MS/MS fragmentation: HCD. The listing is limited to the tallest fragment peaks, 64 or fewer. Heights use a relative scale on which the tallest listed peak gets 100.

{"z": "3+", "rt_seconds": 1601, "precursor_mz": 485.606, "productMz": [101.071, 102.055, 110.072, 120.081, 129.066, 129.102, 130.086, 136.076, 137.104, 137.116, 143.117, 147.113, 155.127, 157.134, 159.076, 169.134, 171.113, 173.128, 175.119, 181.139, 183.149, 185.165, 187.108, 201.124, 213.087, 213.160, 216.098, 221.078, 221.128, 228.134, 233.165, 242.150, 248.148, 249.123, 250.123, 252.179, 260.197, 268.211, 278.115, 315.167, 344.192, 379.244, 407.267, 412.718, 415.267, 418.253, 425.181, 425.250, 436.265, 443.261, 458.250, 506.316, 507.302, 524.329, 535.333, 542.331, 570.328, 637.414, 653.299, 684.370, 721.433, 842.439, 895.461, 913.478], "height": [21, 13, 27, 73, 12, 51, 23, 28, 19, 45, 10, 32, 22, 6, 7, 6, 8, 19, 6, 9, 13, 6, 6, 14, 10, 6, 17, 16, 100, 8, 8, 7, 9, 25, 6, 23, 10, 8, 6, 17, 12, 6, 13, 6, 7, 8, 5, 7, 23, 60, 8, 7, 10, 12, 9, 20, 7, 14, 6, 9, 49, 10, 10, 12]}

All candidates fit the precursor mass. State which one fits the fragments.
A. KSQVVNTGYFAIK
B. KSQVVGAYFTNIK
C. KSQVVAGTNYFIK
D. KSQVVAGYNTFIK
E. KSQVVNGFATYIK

C - KSQVVAGTNYFIK. The b and y ion matches total 6 for A, 6 for B, 10 for C, 8 for D and 6 for E.

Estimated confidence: 0.99
Annotation:
  147.11 y1 +K
  260.20 y2 +I
  407.27 y3 +F
  570.33 y4 +Y
  684.37 y5 +N
  842.44 y7 +GT
  913.48 y8 +A
  344.19 b3 +KSQ
  443.26 b4 +V
  542.33 b5 +V
  129.10 y1-H2O
  130.09 y1-NH3
  412.72 y7-H2O^2
  895.46 y8-H2O
  425.25 b4-H2O
  415.27 a4
  228.13 internal VAG
  315.17 internal SQV
  425.18 internal NYF
  101.07 imm Q
  120.08 imm F
  136.08 imm Y